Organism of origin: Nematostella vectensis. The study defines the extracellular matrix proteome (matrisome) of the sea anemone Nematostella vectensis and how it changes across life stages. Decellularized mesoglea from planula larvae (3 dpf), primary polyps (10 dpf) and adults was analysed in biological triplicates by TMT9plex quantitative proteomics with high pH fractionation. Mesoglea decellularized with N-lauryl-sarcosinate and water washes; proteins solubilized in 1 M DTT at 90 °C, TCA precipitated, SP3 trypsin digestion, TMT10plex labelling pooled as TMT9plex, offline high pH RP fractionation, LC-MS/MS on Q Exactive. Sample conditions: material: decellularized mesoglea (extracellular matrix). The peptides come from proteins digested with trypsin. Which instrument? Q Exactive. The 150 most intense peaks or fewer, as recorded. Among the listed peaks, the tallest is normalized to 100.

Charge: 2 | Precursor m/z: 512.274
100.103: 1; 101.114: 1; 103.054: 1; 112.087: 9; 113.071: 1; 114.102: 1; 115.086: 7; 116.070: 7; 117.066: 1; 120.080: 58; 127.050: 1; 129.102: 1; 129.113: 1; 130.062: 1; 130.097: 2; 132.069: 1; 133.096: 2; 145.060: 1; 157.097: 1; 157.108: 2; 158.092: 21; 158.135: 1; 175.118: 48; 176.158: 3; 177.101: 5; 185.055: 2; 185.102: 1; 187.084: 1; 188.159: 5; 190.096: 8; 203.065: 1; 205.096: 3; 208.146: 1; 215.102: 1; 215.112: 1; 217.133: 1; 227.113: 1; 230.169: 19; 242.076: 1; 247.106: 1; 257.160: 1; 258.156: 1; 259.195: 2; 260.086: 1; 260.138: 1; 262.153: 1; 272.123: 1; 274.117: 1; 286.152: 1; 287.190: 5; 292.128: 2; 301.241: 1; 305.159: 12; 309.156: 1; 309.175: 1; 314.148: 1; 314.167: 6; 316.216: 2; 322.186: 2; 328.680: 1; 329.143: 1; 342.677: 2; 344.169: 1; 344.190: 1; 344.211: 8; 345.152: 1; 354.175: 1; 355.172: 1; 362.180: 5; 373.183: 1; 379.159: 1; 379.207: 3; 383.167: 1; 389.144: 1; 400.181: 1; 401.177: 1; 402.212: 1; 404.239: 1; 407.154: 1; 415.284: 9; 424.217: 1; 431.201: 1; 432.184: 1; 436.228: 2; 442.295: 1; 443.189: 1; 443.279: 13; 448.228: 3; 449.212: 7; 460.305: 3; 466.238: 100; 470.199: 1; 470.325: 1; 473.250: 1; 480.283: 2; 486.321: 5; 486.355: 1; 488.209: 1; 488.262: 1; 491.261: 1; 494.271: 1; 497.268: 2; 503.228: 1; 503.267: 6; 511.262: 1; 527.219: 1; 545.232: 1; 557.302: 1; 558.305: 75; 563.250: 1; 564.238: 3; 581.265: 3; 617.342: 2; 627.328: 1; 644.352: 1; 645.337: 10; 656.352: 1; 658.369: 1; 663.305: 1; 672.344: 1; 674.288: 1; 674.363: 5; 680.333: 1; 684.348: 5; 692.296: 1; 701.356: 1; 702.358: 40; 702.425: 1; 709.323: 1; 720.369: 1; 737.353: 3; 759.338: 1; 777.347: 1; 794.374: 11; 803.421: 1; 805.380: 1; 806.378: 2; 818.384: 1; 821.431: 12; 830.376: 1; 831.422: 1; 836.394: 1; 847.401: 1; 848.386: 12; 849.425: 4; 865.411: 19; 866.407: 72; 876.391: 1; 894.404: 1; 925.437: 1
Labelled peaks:
  175.118 y1+ +R
  322.186 y2+ +F
  379.207 y3+ +G
  466.238 y4+ +S
  581.265 y5+ +D
  680.333 y6+ +V
  737.353 y7+ +G
  287.190 b1+ +[+229.1629]-G
  344.211 b2+ +G
  443.279 b3+ +V
  558.305 b4+ +D
  645.337 b5+ +S
  702.358 b6+ +G
  849.425 b7+ +F
  157.108 y1-H2O+
  158.092 y1-NH3+
  305.159 y2-NH3+
  362.180 y3-NH3+
  448.228 y4-H2O+
  449.212 y4-NH3+
  563.250 y5-H2O+
  564.238 y5-NH3+
  663.305 y6-NH3+
  627.328 b5-H2O+
  684.348 b6-H2O+
  831.422 b7-H2O+
  259.195 a1+
  316.216 a2+
  415.284 a3+
  617.342 a5+
  674.363 a6+
  821.431 a7+
  503.267 p-H2O++
  117.066 internal SG-CO
  127.050 internal SG-H2O
  129.102 internal GV-CO
  145.060 internal SG
  157.097 internal GV
  177.101 internal GF-CO
  185.055 internal DS-H2O
  203.065 internal DS
  205.096 internal GF
  215.102 internal VD
  242.076 internal DSG-H2O
  260.086 internal DSG
  272.123 internal GVD
  274.117 internal SGF-H2O
  292.128 internal SGF
  407.154 internal DSGF
  112.087 R-NH3 immonium
  120.080 F immonium
  129.113 R immonium
  230.169 cleaved tag
Best candidate: [+229.1629]-GGVDSGFR - high
Calculated monoisotopic mass: 1022.5348 Da | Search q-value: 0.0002 | Protein: Gelsolin-like domain-containing protein (NEMVEDRAFT_v1g158484, A7RGV0) | Protein positions: 150-157 | Protein's organism: Nematostella vectensis | Neutral mass: 1022.533 Da | Residues the ladder does not order: none